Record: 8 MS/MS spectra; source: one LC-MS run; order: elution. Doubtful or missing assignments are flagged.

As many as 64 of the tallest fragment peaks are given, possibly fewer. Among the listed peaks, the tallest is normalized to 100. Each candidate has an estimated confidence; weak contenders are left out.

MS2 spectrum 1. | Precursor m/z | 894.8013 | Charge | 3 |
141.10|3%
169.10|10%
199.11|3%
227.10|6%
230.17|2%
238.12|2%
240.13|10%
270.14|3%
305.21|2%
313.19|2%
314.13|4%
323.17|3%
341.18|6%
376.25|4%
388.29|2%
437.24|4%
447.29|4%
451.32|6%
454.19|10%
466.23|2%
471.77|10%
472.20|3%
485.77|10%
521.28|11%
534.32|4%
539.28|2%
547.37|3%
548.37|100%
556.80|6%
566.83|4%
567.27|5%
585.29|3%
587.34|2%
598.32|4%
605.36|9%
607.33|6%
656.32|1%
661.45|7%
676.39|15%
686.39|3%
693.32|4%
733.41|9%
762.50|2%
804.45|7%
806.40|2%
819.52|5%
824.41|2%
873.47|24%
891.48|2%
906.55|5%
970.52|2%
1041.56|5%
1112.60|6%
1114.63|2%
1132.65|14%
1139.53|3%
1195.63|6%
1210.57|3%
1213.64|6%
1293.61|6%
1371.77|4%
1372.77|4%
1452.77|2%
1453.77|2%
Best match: (tmtpro)-AASAAGAS(ph)PAATPAAPESGTIPK(tmtpro)
Probability: 95%
Modifications: a TMTpro tag on the N-terminus, phosphorylation on S8 and a TMTpro tag on K23 | Chemical formula: C101[13C]14H191N26[15N]4O40P | Measured neutral mass: 2681.382 Da
Annotated peaks:
ion	m/z
internal-PA-CO	141.10
internal-PA	169.10
internal-TP	199.11
internal-PE	227.10
internal-PAA	240.13
internal-ATP	270.14
intact tag	305.21
internal-PES	314.13
internal-PAAT	341.18
b1	376.25
b2	447.29
y1	451.32
internal-PAAPE	466.23
internal-PESGT	472.20
b3	534.32
y2	548.37
y8(2+)	566.83
internal-PESGTI	585.29
b4-H2O	587.34
b4	605.36
y3	661.45
b5	676.39
y11(2+)	686.39
b6	733.41
y4	762.50
b7	804.45
y5	819.52
b8-H3PO4	873.47
y6	906.55
b9-H3PO4	970.52
b10-H3PO4	1041.56
b11-H3PO4	1112.60
y8-H2O	1114.63
y8	1132.65
b10	1139.53
b11	1210.57
b12-H3PO4	1213.64
b12-H2O	1293.61
y11	1371.77
y11 isotope	1372.77
b15-H3PO4	1452.77
b15-H3PO4 isotope	1453.77

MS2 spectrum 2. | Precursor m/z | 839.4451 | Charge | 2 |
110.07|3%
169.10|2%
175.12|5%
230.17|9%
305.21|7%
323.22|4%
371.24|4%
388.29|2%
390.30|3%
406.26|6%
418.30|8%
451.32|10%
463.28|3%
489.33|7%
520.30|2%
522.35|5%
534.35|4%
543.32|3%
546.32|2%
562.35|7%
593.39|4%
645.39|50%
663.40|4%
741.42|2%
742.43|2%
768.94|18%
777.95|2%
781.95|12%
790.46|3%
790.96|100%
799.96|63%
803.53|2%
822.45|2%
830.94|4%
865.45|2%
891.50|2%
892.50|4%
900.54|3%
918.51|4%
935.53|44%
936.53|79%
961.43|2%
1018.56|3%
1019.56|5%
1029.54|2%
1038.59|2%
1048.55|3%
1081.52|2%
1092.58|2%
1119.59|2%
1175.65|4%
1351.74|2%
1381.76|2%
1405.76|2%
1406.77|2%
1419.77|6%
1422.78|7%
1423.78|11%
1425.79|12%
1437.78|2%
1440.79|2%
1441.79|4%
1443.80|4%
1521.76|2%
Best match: (tmtpro)-TGVT(ph)PPPTPLGTR
Probability: 99%
Modifications: a TMTpro tag on the N-terminus and phosphorylation on T4 | Chemical formula: C65[13C]7H122N17[15N]2O24P | Measured neutral mass: 1676.876 Da
Annotated peaks:
ion	m/z
y1	175.12
intact tag	305.21
b1	406.26
b2	463.28
a3	534.35
y5	543.32
b3	562.35
b4-H3PO4	645.39
y7	741.42
prec-H3PO4(2+)	790.46
y9-NH3	918.51
y9	935.53
y10-H3PO4	1018.56

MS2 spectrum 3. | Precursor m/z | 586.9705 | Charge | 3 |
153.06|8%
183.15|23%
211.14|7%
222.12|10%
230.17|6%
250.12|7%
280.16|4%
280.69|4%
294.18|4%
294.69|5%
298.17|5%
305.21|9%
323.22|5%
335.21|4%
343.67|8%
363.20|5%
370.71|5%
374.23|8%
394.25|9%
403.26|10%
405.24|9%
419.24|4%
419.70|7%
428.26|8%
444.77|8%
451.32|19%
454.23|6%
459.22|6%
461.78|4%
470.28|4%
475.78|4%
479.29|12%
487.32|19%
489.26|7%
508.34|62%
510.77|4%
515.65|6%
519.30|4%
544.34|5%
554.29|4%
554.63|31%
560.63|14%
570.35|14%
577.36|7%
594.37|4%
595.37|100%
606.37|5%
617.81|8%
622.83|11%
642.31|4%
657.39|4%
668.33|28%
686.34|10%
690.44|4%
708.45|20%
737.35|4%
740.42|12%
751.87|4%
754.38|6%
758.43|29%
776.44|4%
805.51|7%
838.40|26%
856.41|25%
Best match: (tmtpro)-S(ph)ITST(ph)PLSGK(tmtpro)
Probability: 80%
Next best: (tmtpro)-S(ph)ITS(ph)TPLSGK(tmtpro), 10%
Measured neutral mass: 1757.890 Da
Annotated peaks, assuming the first:
ion	m/z
internal-PL-CO	183.15
internal-PL	211.14
internal-PLS-H2O	280.16
internal-PLS	298.17
intact tag	305.21
y5-H2O(2+)	394.25
y5(2+)	403.26
y6-H3PO4(2+)	444.77
y1	451.32
b2-H3PO4	487.32
y2	508.34
y3-H2O	577.36
y3	595.37
b3-H2O	668.33
b3	686.34
y4-H2O	690.44
y4	708.45
y5	805.51
b5-H3PO4	856.41

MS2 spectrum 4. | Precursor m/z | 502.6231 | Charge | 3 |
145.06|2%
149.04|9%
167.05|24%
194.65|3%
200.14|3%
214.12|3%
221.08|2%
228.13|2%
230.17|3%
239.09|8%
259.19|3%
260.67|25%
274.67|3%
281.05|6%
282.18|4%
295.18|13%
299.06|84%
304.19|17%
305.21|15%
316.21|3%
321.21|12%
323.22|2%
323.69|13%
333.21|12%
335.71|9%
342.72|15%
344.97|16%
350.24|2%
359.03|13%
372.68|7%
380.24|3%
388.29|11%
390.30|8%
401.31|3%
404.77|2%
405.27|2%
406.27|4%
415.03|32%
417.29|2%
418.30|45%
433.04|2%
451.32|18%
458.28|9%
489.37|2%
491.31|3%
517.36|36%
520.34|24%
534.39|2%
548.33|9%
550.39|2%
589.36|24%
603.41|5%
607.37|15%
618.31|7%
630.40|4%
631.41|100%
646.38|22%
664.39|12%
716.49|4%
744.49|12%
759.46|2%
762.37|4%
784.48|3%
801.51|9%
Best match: (tmtpro)-IVNLGSS(ph)K(tmtpro)
Probability: 99%
Modifications: a TMTpro tag on the N-terminus, phosphorylation on S7 and a TMTpro tag on K8 | Chemical formula: C51[13C]14H115N12[15N]4O21P | Measured neutral mass: 1504.847 Da
Annotated peaks:
ion	m/z
internal-GS	145.06
internal-NL-CO	200.14
internal-VN	214.12
internal-NL	228.13
y2-H3PO4(2+)	260.67
y3-H3PO4(2+)	304.19
intact tag	305.21
y4-H2O(2+)	372.68
a1	390.30
b1	418.30
y1	451.32
a2	489.37
b2	517.36
y2-H3PO4	520.34
a3	603.41
y3-H3PO4	607.37
y2	618.31
b3	631.41
y4-H3PO4	664.39
a4	716.49
b4	744.49
y4	762.37
b5-NH3	784.48
b5	801.51

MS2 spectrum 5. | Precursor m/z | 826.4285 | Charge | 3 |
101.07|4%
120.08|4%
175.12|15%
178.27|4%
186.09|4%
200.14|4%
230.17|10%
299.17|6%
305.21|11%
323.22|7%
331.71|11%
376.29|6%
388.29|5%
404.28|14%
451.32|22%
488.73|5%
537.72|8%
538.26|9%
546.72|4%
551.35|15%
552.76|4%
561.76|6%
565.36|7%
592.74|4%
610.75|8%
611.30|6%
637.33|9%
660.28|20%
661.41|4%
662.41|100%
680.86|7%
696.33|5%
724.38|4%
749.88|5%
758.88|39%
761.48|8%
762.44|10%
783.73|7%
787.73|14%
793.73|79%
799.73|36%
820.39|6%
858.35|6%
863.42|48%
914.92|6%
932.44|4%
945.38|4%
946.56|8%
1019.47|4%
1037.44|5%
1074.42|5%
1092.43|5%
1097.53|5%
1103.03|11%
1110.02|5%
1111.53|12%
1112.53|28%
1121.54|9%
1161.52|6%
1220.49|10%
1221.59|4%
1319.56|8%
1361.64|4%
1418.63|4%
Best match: (tmtpro)-TSES(ph)SSEQVVLGQVPNK(tmtpro)
Probability: 40%
Next best: (tmtpro)-TS(ph)ESSSEQVVLGQVPNK(tmtpro), 30%; (tmtpro)-TSESS(ph)SEQVVLGQVPNK(tmtpro), 15%; (tmtpro)-T(ph)SESSSEQVVLGQVPNK(tmtpro), 5%
Measured neutral mass: 2476.264 Da
Annotated peaks, assuming the first:
ion	m/z
Imm-Q	101.07
internal-LGQ	299.17
intact tag	305.21
y3(2+)	331.71
y1	451.32
y2	565.36
y3	662.41
y4	761.48
b5-H2O	858.35
b6-H2O	945.38
y6	946.56
b7-H2O	1074.42
b7	1092.43
b8	1220.49
b9-H3PO4	1221.59
b9	1319.56
b10	1418.63

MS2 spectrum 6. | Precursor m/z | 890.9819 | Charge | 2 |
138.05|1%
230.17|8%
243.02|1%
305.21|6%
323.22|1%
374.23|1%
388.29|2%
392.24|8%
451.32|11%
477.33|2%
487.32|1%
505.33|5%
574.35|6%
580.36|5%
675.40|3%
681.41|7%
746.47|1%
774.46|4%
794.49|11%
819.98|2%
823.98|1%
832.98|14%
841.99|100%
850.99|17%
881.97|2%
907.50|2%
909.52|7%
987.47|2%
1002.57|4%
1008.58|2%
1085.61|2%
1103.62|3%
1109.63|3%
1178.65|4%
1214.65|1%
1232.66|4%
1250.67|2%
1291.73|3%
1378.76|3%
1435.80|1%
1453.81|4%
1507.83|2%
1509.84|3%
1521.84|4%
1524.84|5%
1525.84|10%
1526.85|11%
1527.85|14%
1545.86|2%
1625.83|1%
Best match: (tmtpro)-SIS(ph)TVDLTEK(tmtpro)
Probability: 98%
Modifications: a TMTpro tag on the N-terminus, phosphorylation on S3 and a TMTpro tag on K10 | Chemical formula: C62[13C]14H132N13[15N]4O28P | Measured neutral mass: 1779.949 Da
Annotated peaks:
ion	m/z
intact tag	305.21
b1	392.24
y1	451.32
a2	477.33
b2-H2O	487.32
b2	505.33
b3-H3PO4	574.35
y2	580.36
b4-H3PO4	675.40
y3	681.41
b5-H3PO4	774.46
y4	794.49
prec-H3PO4(2+)	841.99
prec-H2O(2+)	881.97
y5	909.52
b6	987.47
b7-H3PO4	1002.57
y6	1008.58
b8-H3PO4	1103.62
y7	1109.63
y8-H3PO4	1178.65
b9-H3PO4	1232.66
y9-H3PO4	1291.73

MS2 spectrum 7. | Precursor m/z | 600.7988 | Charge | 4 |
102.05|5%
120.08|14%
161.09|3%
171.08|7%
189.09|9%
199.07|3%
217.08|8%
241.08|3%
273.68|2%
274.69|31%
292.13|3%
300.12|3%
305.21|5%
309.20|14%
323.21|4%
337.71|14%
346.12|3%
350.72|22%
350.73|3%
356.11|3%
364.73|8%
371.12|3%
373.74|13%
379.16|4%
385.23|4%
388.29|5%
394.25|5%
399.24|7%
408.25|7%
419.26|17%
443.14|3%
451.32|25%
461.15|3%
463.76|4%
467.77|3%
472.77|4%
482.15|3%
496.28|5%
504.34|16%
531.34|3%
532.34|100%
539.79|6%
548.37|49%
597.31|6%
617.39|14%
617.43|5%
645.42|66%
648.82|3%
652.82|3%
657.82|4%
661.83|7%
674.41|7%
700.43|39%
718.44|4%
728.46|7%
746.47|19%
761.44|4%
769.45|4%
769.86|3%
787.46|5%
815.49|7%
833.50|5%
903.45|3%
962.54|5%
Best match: (tmtpro)-GGLLTSEEDSGFSTS(ph)PK(tmtpro)
Probability: 98%
Modifications: a TMTpro tag on the N-terminus, phosphorylation on S15 and a TMTpro tag on K17 | Chemical formula: C88[13C]14H165N20[15N]4O39P | Measured neutral mass: 2399.166 Da
Annotated peaks:
ion	m/z
Imm-E	102.05
Imm-F	120.08
internal-TS-CO	161.09
internal-TS-H2O	171.08
internal-TS	189.09
internal-SE-H2O	199.07
internal-SE	217.08
y2(2+)	274.69
internal-SGF	292.13
intact tag	305.21
y3-H3PO4(2+)	309.20
internal-SEE	346.12
internal-SGFS	379.16
b2	419.26
y1	451.32
internal-SEED	461.15
a3	504.34
b3	532.34
y2	548.37
y3-H3PO4	617.39
a4	617.43
b4	645.42
y4-H3PO4	718.44
b5-H2O	728.46
b5	746.47
b6-H2O	815.49
b6	833.50
y5	903.45
b7	962.54

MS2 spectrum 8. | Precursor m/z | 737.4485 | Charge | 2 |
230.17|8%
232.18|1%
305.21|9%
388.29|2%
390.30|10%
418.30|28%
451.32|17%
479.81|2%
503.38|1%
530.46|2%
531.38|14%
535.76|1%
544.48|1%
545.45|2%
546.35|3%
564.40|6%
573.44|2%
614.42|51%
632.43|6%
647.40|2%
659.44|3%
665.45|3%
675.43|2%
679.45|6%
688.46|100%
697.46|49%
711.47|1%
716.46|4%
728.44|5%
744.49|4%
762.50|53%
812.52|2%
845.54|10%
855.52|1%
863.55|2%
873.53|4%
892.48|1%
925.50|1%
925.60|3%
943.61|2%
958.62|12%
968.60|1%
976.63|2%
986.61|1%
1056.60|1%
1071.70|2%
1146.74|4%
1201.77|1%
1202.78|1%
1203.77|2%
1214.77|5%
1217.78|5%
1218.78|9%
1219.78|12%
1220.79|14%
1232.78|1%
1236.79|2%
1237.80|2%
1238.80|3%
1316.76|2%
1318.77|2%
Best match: (tmtpro)-ILT(ph)PTLK(tmtpro)
Probability: 50%
Next best: (tmtpro)-LLT(ph)PTLK(tmtpro), 50%
Measured neutral mass: 1472.882 Da
Annotated peaks, assuming the first:
ion	m/z
intact tag	305.21
a1	390.30
b1	418.30
y1	451.32
y6-H3PO4(2+)	479.81
a2	503.38
b2	531.38
y2	564.40
b3-H3PO4	614.42
y3	665.45
prec-H3PO4(2+)	688.46
b4-H3PO4	711.47
prec-H2O(2+)	728.44
y4-H2O	744.49
y4	762.50
b5-H3PO4	812.52
y5-H3PO4	845.54
b5-H2O	892.48
y5-H2O	925.50
b6-H3PO4	925.60
y6-H3PO4	958.62
y6	1056.60

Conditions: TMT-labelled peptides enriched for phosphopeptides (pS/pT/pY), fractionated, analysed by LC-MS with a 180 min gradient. Conditions of this sample: fraction: 7. Protein digestion was performed with trypsin. Fragment ions were generated by HCD.